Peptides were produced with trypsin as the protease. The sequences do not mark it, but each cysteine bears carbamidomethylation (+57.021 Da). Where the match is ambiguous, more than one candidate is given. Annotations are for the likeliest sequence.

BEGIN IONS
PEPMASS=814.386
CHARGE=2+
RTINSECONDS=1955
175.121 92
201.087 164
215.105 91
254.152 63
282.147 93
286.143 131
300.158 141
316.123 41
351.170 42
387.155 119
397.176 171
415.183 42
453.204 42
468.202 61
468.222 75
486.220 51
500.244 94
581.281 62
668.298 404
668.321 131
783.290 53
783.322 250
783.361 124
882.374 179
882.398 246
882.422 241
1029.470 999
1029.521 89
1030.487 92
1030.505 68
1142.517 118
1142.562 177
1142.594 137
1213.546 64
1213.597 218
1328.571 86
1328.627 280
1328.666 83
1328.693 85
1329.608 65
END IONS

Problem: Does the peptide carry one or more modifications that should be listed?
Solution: Nope.

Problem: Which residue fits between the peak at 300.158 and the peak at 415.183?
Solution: The step is 115.025; aspartate (D) has residue mass 115.027 and matches it.

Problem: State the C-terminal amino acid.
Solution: Arginine (R).

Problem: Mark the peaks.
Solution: y8 at 1029.470 | y5 at 668.298 | y11 at 1328.627 | y6 at 783.322 | y7 at 882.398 | y10 at 1213.597 | y9 at 1142.562 | b4-H2O at 397.176 | b2 at 201.087 | b3 at 300.158 | internal AVD at 286.143 | b3-H2O at 282.147 | y1 at 175.121 | internal VD at 215.105 | b5-H2O at 468.202 | b5 at 486.220 | y3 at 453.204 | b4 at 415.183

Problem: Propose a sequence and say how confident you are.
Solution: EAVDALFVDSQYDR (confidence 0.99)

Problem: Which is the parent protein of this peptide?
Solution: Pesticidal crystal protein Cry1Be (cry1Be, O85805), residues 955 to 968; it is shared, with other genes numbering 11.

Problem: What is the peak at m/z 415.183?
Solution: Ion: b4. m/z: 415.183. Corresponds to the first 4 residues (EAVD), charge 1+.

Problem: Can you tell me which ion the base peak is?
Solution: That's y8 at m/z 1029.470, in other words the last 8 residues (FVDSQYDR), charge 1+.

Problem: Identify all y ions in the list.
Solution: y1, y3, y5, y6, y7, y8, y9, y10 and y11.